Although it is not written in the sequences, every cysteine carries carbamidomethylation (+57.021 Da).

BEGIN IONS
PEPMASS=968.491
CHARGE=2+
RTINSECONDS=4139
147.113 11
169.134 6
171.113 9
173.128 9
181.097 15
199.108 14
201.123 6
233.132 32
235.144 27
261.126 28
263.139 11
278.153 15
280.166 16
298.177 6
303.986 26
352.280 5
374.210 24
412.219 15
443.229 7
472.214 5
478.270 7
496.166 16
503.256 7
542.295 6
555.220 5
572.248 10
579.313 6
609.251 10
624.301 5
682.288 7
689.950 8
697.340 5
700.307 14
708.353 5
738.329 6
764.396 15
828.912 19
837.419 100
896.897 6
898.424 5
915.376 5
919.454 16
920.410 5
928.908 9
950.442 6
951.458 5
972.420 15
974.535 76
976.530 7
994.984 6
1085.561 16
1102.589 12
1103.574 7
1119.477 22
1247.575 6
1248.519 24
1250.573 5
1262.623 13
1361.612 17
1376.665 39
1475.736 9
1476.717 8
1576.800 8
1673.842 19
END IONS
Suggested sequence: VYPTVNCQPLGQTSLMK - 0.99
Modifications: only the fixed ones; Molecular formula: C84H138N22O26S2; Bonds covered: 12 of 16
Fragment ions:
  147.113 y(1)
  171.113 int. LG
  173.128 int. TV-28
  181.097 int. PT-18
  199.108 int. PT
  201.123 int. TV
  235.144 a(2)
  261.126 y(2)-17
  263.139 b(2)
  278.153 y(2)
  280.166 int. PTV-18
  298.177 int. PTV
  374.210 y(3)-17
  412.219 int. PTVN
  443.229 b(4)-18
  478.270 y(4)
  542.295 b(5)-18
  572.248 int. PTVNC
  579.313 y(5)
  700.307 int. PTVNCQ
  764.396 y(7)
  828.912 y(15)-17^2+
  837.419 y(15)^2+
  974.535 y(9)
  1085.561 y(10)-17
  1102.589 y(10)
  1262.623 y(11)
  1376.665 y(12)
  1475.736 y(13)
  1576.800 y(14)
  1673.842 y(15)

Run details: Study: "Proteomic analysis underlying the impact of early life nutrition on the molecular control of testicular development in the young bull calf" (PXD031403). The sample was taken from Bos taurus. Sample conditions: material: testes parenchyma. Digestion of the proteins employed trypsin. The instrument in this experiment was Q Exactive; ions were fragmented by HCD.